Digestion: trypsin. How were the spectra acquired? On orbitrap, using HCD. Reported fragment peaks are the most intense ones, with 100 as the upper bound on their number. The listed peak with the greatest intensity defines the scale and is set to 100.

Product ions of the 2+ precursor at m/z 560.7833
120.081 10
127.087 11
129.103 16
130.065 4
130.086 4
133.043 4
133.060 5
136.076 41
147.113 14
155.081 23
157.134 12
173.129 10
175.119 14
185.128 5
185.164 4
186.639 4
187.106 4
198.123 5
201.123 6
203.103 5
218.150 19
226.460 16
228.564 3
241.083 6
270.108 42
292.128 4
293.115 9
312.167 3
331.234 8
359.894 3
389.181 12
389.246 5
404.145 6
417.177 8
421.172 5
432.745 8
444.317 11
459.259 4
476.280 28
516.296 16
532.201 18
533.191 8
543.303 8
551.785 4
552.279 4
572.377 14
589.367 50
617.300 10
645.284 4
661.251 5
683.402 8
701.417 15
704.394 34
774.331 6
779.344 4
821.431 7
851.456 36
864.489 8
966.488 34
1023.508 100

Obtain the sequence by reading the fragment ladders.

With a charge of 2+, the precursor at m/z 560.7833 amounts to 1119.552 Da as a neutral molecule.

Here is the y series, read from the C-terminus and starting from water plus a proton (19.018):
y1 175.119: +156.101 = R
y3 389.246: +214.127 = a gap (could be L/I + T, in either order)
y4 476.280: +87.034 = S
y5 589.367: +113.087 = L/I
y6 704.394: +115.027 = D
y7 851.456: +147.062 = F
y8 966.488: +115.032 = D
y9 1023.508: +57.020 = G
What is left from the last y ion to MH+: 97.05 = P

Here is the b series, read from the N-terminus and starting from a proton (1.007):
b2 155.081: +154.074 = a gap (could be G + P, in either order)
b3 270.108: +115.027 = D
b4 417.177: +147.069 = F
b5 532.201: +115.024 = D
b6 645.284: +113.083 = L/I

Combined: PGDFDLS[gap 214.127]R. These steps give only the mass of each gap. Leu and Ile weigh the same, so both are written L.

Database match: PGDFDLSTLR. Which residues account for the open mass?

214.127: TL, 214.132 by calculation
Total: 1119.556 Da calculated, 1119.552 Da from the precursor.

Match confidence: near certain, 99%
Annotation: immonium F at 120.081, a2 at 127.087, b2 at 155.081, int. LS-CO at 173.129, y1 at 175.119, int. LS at 201.123, b3 at 270.108, a4 at 389.181, y3 at 389.246, b4 at 417.177, y4-NH3 at 459.259, y4 at 476.280, b5 at 532.201, parent-H2O^2 at 551.785, parent-NH3^2 at 552.279, y5 at 589.367, b6 at 645.284, y6 at 704.394, y7 at 851.456, y8 at 966.488, y9 at 1023.508